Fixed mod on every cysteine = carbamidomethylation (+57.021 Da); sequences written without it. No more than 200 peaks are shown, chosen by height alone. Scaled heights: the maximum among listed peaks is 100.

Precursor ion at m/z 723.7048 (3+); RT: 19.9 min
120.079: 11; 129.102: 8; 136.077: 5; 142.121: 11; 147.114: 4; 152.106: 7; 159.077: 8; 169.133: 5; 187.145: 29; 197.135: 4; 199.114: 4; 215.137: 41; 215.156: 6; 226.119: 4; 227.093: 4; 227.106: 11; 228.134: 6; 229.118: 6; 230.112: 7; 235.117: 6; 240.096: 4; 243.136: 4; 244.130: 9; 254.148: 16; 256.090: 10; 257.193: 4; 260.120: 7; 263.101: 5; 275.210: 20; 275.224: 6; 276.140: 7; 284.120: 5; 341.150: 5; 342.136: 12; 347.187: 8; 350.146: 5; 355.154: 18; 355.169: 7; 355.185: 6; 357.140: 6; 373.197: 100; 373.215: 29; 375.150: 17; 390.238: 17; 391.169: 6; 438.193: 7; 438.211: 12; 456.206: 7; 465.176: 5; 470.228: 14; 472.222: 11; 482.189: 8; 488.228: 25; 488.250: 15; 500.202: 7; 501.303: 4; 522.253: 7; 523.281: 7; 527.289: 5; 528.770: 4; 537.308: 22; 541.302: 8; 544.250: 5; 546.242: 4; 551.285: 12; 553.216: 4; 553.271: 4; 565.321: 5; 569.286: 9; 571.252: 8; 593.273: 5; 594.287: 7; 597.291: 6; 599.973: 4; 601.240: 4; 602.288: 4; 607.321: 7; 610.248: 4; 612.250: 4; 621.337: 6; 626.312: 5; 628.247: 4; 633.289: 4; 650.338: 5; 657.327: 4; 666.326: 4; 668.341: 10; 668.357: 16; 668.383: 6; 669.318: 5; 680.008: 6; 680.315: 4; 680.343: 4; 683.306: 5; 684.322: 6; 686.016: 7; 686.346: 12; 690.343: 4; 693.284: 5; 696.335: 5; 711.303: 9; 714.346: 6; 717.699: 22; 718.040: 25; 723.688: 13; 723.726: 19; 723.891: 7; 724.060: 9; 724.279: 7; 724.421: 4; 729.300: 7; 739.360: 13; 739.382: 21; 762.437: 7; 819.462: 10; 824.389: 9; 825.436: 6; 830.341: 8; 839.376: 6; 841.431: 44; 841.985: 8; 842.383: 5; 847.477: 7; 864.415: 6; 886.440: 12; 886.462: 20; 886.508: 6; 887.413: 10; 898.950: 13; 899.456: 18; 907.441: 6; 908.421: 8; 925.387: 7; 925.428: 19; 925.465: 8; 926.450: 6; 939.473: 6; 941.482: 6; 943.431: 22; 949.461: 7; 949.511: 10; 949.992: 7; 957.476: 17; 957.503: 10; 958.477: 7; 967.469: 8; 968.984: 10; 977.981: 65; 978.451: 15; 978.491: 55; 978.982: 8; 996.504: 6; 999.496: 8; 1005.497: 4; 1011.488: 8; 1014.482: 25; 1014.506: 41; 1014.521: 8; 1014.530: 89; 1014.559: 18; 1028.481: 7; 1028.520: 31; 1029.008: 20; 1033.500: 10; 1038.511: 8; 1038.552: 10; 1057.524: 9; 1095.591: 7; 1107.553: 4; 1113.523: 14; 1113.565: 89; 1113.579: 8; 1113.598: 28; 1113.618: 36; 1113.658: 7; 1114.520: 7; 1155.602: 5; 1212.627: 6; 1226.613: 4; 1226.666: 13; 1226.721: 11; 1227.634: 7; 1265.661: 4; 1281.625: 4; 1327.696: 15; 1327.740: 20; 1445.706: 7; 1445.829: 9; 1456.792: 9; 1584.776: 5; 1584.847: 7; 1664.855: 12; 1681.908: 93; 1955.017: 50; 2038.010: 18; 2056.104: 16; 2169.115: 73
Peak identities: 147.114 y1, 275.210 y2, 390.238 y3, 537.308 y4, 668.341 y5, 739.382 y6, 886.440 y7, 957.476 y8, 1014.506 y9, 1113.579 y10, 1226.666 y11, 1327.696 y12, 1584.776 y14, 841.431 y15^2, 898.950 y16^2, 949.461 y17^2, 977.981 y18^2, 1028.520 y19^2, 215.137 b2, 373.215 b4, 488.228 b5, 842.383 b8, 943.431 b9, 1155.602 b11, 1212.627 b12, 129.102 y1-H2O, 650.338 y5-H2O, 939.473 y8-H2O, 996.504 y9-H2O, 1664.855 y15-NH3, 968.984 y18-H2O^2, 2038.010 y19-H2O, 254.148 b3-H2O, 470.228 b5-H2O, 824.389 b8-H2O, 925.428 b9-H2O, 1038.511 b10-H2O, 187.145 a2, 717.699 precursor-H2O^3, 228.134 internal VGA, 375.150 internal TGTD, 456.206 internal PEQT, 465.176 internal AMFD, 668.357 internal PEQTIV, 120.079 F immonium, 899.456 y16^2 isotope, 958.477 y8 isotope, 978.491 y18^2 isotope
Match: LTGTDPEQTIVGAFAMFDKK
Confidence in the match: very strong
Alternative assignments: -
Formula: C97H153N23O31S | Monoisotopic mass: 2168.0824 Da | Share of listed intensity explained: 33% | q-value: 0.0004 | Measured neutral mass: 2168.093 Da | Residues the ladder does not order: E7-Q8

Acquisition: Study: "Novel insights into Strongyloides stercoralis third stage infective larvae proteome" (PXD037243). The analysed material came from Strongyloides stercoralis. The study characterises the proteome of Strongyloides stercoralis infective third-stage larvae (iL3) cultured from the stool of an infected person. Identified proteins were annotated by GO and InterPro terms and screened for low homology and predicted B-cell epitopes to propose serodiagnostic candidates. There is no comparison between conditions. Recorded for this sample: material: infective third-stage larvae (iL3); time: 3 days agar plate culture; extract: RapiGest SF in TEAB lysate, tryptic digest. Protein cleavage by trypsin. Instrument of acquisition: TripleTOF 5600.